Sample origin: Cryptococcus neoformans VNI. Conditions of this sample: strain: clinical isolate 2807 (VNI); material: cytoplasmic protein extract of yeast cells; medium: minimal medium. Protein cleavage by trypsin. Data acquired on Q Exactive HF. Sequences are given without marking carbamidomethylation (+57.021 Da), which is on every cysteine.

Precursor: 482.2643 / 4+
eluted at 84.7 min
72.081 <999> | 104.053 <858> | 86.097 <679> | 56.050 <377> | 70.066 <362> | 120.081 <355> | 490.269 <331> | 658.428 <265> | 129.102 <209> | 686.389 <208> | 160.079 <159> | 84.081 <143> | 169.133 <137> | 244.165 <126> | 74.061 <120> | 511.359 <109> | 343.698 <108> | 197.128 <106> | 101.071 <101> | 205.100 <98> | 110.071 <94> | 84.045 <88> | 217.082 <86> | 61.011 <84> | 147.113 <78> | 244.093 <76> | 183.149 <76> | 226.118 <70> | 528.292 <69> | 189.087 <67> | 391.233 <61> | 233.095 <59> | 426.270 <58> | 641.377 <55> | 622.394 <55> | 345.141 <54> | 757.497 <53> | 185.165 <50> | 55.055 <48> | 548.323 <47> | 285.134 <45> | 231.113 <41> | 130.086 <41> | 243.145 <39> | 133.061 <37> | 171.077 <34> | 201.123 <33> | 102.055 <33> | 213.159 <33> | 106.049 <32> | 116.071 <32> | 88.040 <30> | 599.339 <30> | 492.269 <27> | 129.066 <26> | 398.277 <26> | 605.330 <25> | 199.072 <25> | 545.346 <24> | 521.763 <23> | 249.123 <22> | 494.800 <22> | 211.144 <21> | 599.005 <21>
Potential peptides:
  MTDQINKPIMLIHFPK (confidence 0.99)
Formula: C88H144N22O22S2; Precursor mass error: +0.7 ppm; Intensity explained: 48%; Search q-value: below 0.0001; From protein: asparagine--tRNA ligase (CNAG_02418, J9VPU9); Position in protein: 479-494; Species: Cryptococcus neoformans; Observed mass: 1925.028 Da; Residues the ladder does not order: D3-K7, P8-L11
Marked peaks: {"147.113": "y1", "74.061": "y1++", "244.165": "y2", "391.233": "y3", "528.292": "y4", "641.377": "y5", "548.323": "y9++", "599.005": "y15+++", "233.095": "b2", "129.102": "y1-H2O", "130.086": "y1-NH3", "205.100": "a2", "345.141": "internal TDQ", "70.066": "immonium P", "84.045": "immonium Q-NH3", "84.081": "immonium K-NH3", "86.097": "immonium L/I", "88.040": "immonium D", "101.071": "immonium Q", "104.053": "immonium M", "110.071": "immonium H", "120.081": "immonium F", "599.339": "y15+++ 13C"}